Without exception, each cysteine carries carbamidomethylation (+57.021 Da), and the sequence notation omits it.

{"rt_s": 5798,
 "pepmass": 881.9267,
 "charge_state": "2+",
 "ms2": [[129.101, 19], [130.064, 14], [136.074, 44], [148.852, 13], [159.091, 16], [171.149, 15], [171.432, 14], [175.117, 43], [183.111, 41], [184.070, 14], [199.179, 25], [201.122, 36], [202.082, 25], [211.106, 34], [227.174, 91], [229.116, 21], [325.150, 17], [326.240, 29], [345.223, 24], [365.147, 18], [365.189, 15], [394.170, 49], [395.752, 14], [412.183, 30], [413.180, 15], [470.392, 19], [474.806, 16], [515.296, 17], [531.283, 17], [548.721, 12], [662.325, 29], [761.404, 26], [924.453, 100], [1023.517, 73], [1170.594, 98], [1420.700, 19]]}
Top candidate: EVNSYFVYVMGEVAR
Certainty: confident
Modified residues: none
Monoisotopic mass: 1761.8396 Da
Source protein: Uncharacterized protein (NITMOv2_3415, A0A0K2GGR2)
Protein's organism: Nitrospira moscoviensis
Observed mass: 1761.839 Da
Stretches of unproven order: E1-V2, S4-Y5, G11-E12, V13-A14
Marked peaks: 175.117 = y1; 345.223 = y3; 531.283 = y5; 662.325 = y6; 761.404 = y7; 924.453 = y8; 1023.517 = y9; 1170.594 = y10; 1420.700 = y12; 229.116 = b2; 211.106 = b2-H2O; 325.150 = b3-H2O; 412.183 = b4-H2O; 201.122 = a2; 184.070 = int(NS-H2O); 202.082 = int(NS); 136.074 = imm. Y

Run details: The analysed material came from Nitrospira moscoviensis. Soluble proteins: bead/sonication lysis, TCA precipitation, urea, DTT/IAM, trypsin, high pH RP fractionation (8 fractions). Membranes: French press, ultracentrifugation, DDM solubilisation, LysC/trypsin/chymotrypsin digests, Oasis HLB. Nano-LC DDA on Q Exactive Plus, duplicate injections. Peptides were produced with trypsin as the protease.